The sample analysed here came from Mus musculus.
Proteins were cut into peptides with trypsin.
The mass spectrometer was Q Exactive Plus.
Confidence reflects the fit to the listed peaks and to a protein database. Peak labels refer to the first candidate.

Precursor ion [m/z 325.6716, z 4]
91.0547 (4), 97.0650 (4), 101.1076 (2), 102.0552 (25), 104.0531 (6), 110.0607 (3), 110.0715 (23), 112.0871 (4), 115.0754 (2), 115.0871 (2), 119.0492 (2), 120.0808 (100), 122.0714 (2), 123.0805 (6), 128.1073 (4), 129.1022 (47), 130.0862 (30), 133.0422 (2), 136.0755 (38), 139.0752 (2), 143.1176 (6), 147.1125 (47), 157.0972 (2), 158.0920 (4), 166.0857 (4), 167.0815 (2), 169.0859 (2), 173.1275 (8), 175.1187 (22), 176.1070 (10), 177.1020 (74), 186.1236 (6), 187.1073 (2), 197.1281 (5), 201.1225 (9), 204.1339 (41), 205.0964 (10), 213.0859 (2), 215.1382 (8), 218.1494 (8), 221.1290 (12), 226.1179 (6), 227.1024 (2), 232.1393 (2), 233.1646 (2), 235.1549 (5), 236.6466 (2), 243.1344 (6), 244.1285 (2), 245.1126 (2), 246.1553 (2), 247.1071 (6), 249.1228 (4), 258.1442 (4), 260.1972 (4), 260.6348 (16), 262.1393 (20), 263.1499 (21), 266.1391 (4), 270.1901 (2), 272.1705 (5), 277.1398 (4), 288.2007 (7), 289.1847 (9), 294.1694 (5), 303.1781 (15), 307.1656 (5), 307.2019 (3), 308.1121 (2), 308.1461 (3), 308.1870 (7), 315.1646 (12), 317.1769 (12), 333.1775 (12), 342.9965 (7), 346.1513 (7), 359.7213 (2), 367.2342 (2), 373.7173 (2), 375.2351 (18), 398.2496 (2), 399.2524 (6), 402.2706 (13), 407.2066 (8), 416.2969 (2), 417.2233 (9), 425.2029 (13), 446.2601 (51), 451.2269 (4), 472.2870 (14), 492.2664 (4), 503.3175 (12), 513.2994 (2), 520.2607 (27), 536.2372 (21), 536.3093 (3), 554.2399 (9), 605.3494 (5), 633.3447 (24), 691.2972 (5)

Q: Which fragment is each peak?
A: 147.1125 [y1]; 129.1022 [y1-H2O]; 136.0755 [immonium Y]; 130.0862 [y1-NH3]; 520.2607 [b4]; 102.0552 [immonium E]; 633.3447 [b5]; 110.0715 [immonium H]; 536.2372 [y4-H2O]; 262.1393 [y2]; 260.6348 [b4^2+]; 425.2029 [y3]; 317.1769 [b5^2+]; 554.2399 [y4]; 605.3494 [a5]; 294.1694 [b2]; 277.1398 [b2-NH3]; 112.0871 [immonium R-NH3]; 492.2664 [a4]; 139.0752 [b2-NH3^2+]; 245.1126 [y2-NH3]; 101.1076 [immonium K]; 187.1073 [b3-H2O^2+]; 244.1285 [y2-H2O]; 373.7173 [b6^2+]

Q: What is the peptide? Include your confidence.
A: HRPELIEYDK
Confidence in the match: near certain, 99%
Alternatives: none found

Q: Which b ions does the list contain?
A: b2, b4, b5 and b6.